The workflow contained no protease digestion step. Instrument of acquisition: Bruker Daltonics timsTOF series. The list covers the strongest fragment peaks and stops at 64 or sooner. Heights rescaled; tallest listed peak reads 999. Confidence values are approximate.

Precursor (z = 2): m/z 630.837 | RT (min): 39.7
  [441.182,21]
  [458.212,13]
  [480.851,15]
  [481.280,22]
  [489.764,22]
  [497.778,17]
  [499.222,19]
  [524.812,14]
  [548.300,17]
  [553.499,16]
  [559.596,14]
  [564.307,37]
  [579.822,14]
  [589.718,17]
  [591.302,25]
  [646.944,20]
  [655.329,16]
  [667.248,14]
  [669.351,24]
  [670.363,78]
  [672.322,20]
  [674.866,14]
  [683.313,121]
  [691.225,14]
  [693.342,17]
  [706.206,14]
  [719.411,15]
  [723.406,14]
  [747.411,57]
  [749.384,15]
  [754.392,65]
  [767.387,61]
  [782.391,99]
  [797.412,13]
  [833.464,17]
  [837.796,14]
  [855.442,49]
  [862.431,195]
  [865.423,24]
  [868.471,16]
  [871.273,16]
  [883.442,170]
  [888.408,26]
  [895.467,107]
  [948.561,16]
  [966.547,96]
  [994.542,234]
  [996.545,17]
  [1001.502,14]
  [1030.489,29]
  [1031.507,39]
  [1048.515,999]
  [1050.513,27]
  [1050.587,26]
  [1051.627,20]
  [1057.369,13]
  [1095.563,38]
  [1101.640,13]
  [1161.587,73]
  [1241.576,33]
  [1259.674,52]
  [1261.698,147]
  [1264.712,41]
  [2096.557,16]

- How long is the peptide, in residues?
  The peptide has 10 residues.

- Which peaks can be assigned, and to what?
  {"int WDR": 458.212, "int RPQV": 481.280, "b(8)++": 497.778, "b(9)++": 548.300, "y(5)+": 591.302, "b(5)+": 670.363, "y(6)+": 747.411, "b(6)-H2O+": 749.384, "b(6)+": 767.387, "y(7)+": 862.431, "b(7)+": 895.467, "a(8)+": 966.547, "b(8)+": 994.542, "y(8)-H2O+": 1030.489, "y(8)-NH3+": 1031.507, "y(8)+": 1048.515, "b(9)+": 1095.563, "y(9)+": 1161.587}

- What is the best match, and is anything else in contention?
  VIWDRPQVTF (firm)

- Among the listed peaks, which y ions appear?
  y5, y6, y7, y8 and y9.

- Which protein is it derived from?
  Integrin alpha-M (ITGAM, P11215), residues 981 to 990.

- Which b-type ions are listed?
  b5, b6, b7, b8 and b9.

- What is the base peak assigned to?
  m/z 1048.515, ion y(8)+, the last 8 residues (WDRPQVTF), charge 1+.